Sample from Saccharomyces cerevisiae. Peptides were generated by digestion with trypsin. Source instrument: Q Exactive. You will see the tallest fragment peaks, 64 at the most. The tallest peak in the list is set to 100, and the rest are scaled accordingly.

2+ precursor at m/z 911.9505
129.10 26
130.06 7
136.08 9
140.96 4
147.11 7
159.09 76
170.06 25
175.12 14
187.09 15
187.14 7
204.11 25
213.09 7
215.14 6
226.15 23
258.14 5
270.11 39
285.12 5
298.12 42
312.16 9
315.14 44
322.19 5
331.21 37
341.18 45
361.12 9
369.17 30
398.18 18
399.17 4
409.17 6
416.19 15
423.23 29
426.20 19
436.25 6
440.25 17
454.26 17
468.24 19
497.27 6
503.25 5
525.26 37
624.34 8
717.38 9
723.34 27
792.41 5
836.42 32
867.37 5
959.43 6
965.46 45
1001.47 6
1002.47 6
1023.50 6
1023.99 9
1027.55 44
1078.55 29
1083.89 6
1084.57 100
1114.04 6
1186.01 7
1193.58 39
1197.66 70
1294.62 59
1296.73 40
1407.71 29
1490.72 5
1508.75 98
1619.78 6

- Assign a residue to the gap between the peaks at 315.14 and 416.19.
  Peak-to-peak difference 101.05; matches threonine (T), residue mass 101.05.

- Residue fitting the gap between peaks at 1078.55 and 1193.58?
  The two peaks differ by 115.03; this matches aspartate (D), residue mass 115.03.

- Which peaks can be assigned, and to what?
  175.12 y1, 322.19 y2, 423.23 y3, 723.34 y6, 836.42 y7, 965.46 y8, 1078.55 y9, 1193.58 y10, 1294.62 y11, 1407.71 y12, 1508.75 y13, 315.14 b2, 416.19 b3, 1619.78 y14-NH3, 298.12 b2-NH3, 398.18 b3-H2O, 187.14 TL-CO internal, 215.14 TL internal, 159.09 Imm-W

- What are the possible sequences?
  WQTLTDLELNADTFR (confident)

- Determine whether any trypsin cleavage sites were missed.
  No site was missed.

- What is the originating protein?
  1-(5-phosphoribosyl)-5-[(5-phosphoribosylamino)methylideneamino] imidazole-4-carboxamide isomerase (HIS6, P40545), residues 152 to 166.